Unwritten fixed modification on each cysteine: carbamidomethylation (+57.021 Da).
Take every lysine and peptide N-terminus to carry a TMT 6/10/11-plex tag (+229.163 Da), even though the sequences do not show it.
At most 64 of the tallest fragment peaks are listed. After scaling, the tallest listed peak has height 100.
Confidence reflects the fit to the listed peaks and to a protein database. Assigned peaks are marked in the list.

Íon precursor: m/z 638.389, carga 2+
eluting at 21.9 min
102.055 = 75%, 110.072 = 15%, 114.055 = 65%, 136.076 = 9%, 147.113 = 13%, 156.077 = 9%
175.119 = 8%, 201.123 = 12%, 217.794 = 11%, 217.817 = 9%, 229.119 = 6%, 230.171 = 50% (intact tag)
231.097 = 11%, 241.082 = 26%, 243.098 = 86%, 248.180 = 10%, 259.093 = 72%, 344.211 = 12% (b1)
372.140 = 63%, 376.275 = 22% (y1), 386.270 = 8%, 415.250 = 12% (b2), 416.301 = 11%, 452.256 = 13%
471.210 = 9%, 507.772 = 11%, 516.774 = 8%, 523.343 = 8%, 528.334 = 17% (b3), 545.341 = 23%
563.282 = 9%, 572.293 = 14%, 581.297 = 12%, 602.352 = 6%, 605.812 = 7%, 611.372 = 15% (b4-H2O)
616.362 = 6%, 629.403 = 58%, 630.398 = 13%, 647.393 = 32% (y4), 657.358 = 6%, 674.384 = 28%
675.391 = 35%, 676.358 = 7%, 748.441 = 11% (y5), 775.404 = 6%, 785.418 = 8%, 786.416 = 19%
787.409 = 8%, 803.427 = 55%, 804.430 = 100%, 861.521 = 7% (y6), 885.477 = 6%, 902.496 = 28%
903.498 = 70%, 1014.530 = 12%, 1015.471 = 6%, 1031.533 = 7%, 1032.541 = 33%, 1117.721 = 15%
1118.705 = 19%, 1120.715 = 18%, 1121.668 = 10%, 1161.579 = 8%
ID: NALTPSSK (prob. 90%)
PTMs: only the fixed ones | Elemental formula: C50[13C]8H100N12[15N]2O17 | Calculated monoisotopic mass: 1274.7600 Da | Matched intensity: 13% | Cleavages seen: 5 of 7 | Measured neutral mass: 1274.763 Da

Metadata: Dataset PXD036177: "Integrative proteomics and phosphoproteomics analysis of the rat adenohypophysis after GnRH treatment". Origin (species): Rattus norvegicus. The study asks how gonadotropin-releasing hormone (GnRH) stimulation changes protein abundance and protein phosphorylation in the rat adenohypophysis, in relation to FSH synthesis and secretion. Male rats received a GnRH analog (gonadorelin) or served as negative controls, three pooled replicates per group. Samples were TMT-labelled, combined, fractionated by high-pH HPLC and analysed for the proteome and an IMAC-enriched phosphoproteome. Sample details: material: adenohypophysis; multiplexed conditions: negative control and GnRH (gonadorelin) treated. Protease: trypsin. MS instrument: Q Exactive HF | fragmentation: HCD.